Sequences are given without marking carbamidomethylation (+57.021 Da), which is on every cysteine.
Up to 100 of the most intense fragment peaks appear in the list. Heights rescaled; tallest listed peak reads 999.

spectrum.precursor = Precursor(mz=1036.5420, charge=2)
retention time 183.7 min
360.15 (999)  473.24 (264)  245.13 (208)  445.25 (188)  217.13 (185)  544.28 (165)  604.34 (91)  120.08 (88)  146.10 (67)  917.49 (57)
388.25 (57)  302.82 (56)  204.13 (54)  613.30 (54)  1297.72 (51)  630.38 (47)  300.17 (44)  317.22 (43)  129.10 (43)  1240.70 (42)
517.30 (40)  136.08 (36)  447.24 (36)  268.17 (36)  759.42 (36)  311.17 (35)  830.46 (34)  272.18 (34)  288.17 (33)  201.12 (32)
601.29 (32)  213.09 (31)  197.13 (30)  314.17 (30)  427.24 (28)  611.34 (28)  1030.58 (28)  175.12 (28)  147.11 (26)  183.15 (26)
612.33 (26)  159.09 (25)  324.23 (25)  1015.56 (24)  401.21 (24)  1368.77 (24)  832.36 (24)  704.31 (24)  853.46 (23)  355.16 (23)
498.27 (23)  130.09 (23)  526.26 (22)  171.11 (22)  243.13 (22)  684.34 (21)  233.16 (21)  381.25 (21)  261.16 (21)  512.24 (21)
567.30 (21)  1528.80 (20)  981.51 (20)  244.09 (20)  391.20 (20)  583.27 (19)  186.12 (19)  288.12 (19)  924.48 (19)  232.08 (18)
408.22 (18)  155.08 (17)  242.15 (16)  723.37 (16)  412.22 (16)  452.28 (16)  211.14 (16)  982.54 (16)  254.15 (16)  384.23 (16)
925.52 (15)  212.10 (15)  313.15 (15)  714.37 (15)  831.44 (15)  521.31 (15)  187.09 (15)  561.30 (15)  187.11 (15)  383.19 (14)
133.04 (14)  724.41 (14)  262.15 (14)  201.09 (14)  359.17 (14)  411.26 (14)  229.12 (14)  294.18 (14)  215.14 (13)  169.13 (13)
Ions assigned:
b3	360.15
b4	473.24
b2	245.13
a4	445.25
a2	217.13
b5	544.28
F immonium	120.08
a1	146.10
y9	917.49
y4	388.25
y2	204.13
y13	1297.72
y6	630.38
y3	317.22
y1-H2O	129.10
y12	1240.70
y5	517.30
internal GPL	268.17
y7	759.42
y8	830.46
internal LS	201.12
internal AEL	314.17
internal PLLSAE	611.34
y10	1030.58
y1	147.11
internal PL-CO	183.15
internal PLL	324.23
internal LSAE	401.21
y14	1368.77
b8	832.36
b6	704.31
y1-NH3	130.09
b5-H2O	526.26
internal LG	171.11
internal EL	243.13
internal GPLL	381.25
y15	1528.80
y2-H2O	186.12
internal SAE	288.12
internal AC	232.08
internal GP	155.08
internal ALG	242.15
internal PL	211.14
y2-NH3	187.11
C(cam) immonium	133.04
internal AE	201.09
internal PLLS	411.26
internal DI	229.12
internal EL-CO	215.14
Interpretation: (+26.02)-FADIACAGPLLSAELEALGK
Match probability: 0.90
Modified residues: an acetaldehyde adduct on the N-terminus | Calculated mass: 2071.0660 Da | Mass error: +1.7 ppm | Share of listed intensity explained: 73% | Organism: Proteus mirabilis

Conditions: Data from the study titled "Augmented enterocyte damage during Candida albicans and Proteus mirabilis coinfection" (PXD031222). Species listed for the study: Candida albicans and Proteus mirabilis HI4320. Sample conditions: strain: HI4320; medium: KBM cell culture medium; treatment: none (unconditioned medium); time: 5 h. Peptides were generated by digestion with trypsin. Spectra were acquired on Q Exactive HF.